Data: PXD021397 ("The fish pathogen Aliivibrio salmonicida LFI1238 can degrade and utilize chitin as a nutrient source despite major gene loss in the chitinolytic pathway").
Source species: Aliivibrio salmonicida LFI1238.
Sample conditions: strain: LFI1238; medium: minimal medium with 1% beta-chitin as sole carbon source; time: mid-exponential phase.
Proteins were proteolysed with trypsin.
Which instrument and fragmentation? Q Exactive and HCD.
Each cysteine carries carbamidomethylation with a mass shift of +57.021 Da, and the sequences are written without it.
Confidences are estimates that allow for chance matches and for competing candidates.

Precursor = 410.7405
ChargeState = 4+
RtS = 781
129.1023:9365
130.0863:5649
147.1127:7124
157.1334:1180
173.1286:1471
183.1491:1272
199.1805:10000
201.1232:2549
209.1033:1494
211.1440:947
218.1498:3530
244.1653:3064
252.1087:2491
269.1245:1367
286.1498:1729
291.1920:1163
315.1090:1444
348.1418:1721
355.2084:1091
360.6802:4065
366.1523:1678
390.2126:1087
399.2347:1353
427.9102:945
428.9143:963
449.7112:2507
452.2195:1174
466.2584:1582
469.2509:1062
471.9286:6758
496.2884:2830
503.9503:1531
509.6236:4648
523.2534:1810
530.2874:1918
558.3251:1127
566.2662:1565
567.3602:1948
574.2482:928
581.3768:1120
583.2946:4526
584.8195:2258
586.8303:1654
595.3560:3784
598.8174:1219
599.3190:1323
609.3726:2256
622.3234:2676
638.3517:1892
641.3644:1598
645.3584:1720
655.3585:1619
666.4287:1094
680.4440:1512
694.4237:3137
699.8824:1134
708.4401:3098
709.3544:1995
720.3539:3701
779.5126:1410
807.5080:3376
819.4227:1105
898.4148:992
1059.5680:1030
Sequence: LIERPIVVHNNHAK (confident)
Mods: none; Error: +0.7 ppm; Matched intensity: 56%; Backbone bonds with an ion: 11 of 13; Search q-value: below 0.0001; Organism: Aliivibrio salmonicida; Neutral mass: 1638.933 Da; Residues the ladder does not order: R4-P5, I6-V7
Identified fragments: y1-H2O = 129.10 | y1-NH3 = 130.09 | y1 = 147.11 | internal PI-CO = 183.15 | a2 = 199.18 | y2-NH3 = 201.12 | internal HA = 209.10 | internal PI = 211.14 | y2 = 218.15 | internal HN = 252.11 | internal ER = 286.15 | y3 = 355.21 | y6++ = 360.68 | internal HNN = 366.15 | internal IER = 399.23 | y11+++ = 428.91 | y4 = 469.25 | y12+++ = 471.93 | internal IERP = 496.29 | y13+++ = 509.62 | y5-NH3 = 566.27 | a5 = 581.38 | y5 = 583.29 | b5 = 609.37 | y6 = 720.35 | y7 = 819.42
Likely co-fragmented peptide: ISVAGM(ox)TK, 2+, precursor 411.72. Ions: y4 = 452.22 | y5 = 523.25 | y6 = 622.32 | y7 = 709.35